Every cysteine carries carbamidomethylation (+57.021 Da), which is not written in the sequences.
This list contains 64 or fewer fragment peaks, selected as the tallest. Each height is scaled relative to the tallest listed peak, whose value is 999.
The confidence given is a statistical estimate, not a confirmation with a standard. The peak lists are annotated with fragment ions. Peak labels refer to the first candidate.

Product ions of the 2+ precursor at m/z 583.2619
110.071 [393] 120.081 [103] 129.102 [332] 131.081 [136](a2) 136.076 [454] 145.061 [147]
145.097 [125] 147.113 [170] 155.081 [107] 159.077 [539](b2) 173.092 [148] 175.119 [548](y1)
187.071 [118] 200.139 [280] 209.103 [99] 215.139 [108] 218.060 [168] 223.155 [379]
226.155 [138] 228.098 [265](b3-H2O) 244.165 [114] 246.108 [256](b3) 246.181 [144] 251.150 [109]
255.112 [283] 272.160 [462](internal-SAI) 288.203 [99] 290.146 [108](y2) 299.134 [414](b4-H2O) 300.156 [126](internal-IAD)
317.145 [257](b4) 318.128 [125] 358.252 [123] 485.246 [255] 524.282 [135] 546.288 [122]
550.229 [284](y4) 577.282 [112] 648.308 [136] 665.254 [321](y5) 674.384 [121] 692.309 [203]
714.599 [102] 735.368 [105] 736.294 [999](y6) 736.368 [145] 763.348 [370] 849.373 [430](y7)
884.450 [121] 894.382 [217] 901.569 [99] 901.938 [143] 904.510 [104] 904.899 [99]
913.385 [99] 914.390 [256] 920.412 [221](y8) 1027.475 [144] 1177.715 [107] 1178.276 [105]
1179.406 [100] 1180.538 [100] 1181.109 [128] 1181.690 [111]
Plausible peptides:
1) TGSAIADMEDR, confident, 99%
Chemical formula: C45H76N14O20S; Precursor error: +1.0 ppm; Cleavages seen: 8 of 10; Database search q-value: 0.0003; Species: Phaffia rhodozyma; Precursor neutral mass: 1164.509 Da; Order not shown by the fragments: T1-G2, M8-E9

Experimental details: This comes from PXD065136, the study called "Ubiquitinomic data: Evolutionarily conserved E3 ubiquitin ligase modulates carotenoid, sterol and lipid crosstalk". organism=Phaffia rhodozyma. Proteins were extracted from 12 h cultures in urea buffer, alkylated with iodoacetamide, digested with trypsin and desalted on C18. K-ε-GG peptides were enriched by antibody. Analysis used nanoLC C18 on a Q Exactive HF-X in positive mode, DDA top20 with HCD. Sample conditions: strain: CBS 6938; material: cells; time: 12 h culture; extract: K-ε-GG ubiquitin remnant peptide enrichment. Protease: trypsin. Acquisition details: instrument Q Exactive HF-X, fragmentation HCD.